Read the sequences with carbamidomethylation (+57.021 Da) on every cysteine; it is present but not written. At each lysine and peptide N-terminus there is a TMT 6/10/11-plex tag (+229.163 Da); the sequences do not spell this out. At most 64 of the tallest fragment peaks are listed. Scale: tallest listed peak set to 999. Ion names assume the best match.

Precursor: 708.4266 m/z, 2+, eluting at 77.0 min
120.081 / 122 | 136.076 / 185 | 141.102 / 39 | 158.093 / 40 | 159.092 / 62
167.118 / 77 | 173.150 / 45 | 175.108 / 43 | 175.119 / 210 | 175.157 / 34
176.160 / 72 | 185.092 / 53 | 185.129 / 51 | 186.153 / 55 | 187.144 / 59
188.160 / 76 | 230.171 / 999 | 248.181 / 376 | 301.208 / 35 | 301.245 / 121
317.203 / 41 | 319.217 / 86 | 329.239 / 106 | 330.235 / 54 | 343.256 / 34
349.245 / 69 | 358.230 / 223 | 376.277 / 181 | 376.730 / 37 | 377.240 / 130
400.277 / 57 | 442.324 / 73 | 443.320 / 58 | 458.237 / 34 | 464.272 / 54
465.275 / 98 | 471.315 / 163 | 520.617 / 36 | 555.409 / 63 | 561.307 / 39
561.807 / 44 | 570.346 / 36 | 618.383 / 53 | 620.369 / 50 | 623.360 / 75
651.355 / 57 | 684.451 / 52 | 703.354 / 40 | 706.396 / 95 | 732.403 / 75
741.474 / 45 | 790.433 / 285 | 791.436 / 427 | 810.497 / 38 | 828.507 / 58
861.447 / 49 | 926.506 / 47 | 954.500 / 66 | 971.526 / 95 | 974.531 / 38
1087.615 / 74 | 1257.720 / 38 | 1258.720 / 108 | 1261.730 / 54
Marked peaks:
175.119 → y1
732.403 → y7
861.447 → y8
974.531 → y9
1087.615 → y10
329.239 → b1
442.324 → b2
555.409 → b3
684.451 → b4
741.474 → b5
828.507 → b6
158.093 → y1-NH3
458.237 → y4-NH3
810.497 → b6-H2O
301.245 → a1
230.171 → whole tag
Candidates:
  VLIEGSINSVR 99%
Theoretical neutral mass: 1414.8347 Da
Precursor error: +2.8 ppm
Intensity explained: 32%
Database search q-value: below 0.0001
Protein: Actin-related protein 2/3 complex subunit 4 (Arpc4, P59999)
Species: Mus musculus
Observed mass: 1414.839 Da

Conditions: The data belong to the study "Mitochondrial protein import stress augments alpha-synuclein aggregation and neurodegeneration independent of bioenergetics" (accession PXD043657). organism=Mus musculus. Recorded for this sample: material: spinal cord, Triton X-100 insoluble fraction; extract: 0.5% Triton X-100 insoluble fraction. Protease: trypsin. Measurements were performed with Orbitrap Fusion Lumos as the instrument.